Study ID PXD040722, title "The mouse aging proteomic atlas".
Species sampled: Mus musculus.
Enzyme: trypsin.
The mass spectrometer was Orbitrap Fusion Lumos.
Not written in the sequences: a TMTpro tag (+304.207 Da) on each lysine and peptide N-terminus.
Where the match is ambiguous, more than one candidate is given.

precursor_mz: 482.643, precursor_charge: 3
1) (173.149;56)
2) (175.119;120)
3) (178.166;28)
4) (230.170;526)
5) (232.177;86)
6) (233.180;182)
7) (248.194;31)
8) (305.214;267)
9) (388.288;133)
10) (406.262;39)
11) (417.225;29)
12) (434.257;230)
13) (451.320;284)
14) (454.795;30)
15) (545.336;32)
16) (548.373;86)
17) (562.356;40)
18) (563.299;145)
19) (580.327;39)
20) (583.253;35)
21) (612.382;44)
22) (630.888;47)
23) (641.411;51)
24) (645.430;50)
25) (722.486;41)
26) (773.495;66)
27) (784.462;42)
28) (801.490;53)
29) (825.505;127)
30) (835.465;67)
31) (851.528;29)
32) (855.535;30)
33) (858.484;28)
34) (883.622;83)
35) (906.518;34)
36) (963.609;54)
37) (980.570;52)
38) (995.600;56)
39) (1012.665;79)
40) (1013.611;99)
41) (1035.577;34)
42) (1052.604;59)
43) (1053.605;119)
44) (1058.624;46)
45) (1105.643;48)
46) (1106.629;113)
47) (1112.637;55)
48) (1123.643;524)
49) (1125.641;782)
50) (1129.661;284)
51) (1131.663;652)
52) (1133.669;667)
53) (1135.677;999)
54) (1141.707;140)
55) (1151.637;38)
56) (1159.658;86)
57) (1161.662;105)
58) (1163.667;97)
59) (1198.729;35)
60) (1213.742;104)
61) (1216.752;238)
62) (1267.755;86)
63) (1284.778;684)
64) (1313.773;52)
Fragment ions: 451.320 = y1 +K, 548.373 = y2 +P, 645.430 = y3 +P, 406.262 = b1 +T, 801.490 = b5, 995.600 = b7 +PP, 545.336 = b2-NH3, 641.411 = b3-H2O, 784.462 = b5-NH3, 773.495 = a5, 305.214 = tag ion
Match: TRPAAPPK (0.90)
Mods: only the fixed ones | Formula: C53[13C]14H114N14[15N]4O16 | Calculated monoisotopic mass: 1444.9011 Da | Share of listed intensity explained: 11% | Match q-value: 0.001 | Taxon: Mus musculus